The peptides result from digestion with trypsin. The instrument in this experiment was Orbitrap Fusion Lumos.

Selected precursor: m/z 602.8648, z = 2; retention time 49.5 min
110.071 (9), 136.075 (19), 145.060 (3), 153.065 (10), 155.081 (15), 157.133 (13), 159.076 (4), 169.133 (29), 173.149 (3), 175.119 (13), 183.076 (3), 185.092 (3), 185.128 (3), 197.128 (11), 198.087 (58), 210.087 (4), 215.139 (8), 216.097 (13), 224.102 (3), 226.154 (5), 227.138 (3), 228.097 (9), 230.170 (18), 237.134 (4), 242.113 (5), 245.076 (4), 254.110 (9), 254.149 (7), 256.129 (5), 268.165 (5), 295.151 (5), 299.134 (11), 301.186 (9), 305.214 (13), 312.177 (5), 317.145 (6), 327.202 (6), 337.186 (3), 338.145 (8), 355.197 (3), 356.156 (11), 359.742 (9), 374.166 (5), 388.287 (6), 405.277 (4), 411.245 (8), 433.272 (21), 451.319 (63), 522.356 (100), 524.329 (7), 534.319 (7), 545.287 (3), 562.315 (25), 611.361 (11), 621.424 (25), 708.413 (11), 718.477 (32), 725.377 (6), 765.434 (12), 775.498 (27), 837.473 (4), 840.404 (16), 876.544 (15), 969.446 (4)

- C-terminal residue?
  K, lysine.

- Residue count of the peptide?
  It contains 10 residues.

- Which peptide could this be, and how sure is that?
  GSAITGPVAK(+304.21) (0.99)

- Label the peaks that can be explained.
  [(145.060, "b(2)"), (155.081, "int. GP"), (157.133, "int. AI-CO"), (159.076, "int. SA"), (169.133, "int. PV-CO"), (185.128, "int. AI"), (197.128, "int. PV"), (198.087, "b(3)-H2O"), (215.139, "int. IT"), (216.097, "b(3)"), (254.149, "int. GPV"), (256.129, "int. TGP"), (268.165, "int. PVA"), (305.214, "intact tag"), (355.197, "int. TGPV"), (451.319, "y(1)"), (522.356, "y(2)"), (621.424, "y(3)"), (718.477, "y(4)"), (775.498, "y(5)"), (876.544, "y(6)")]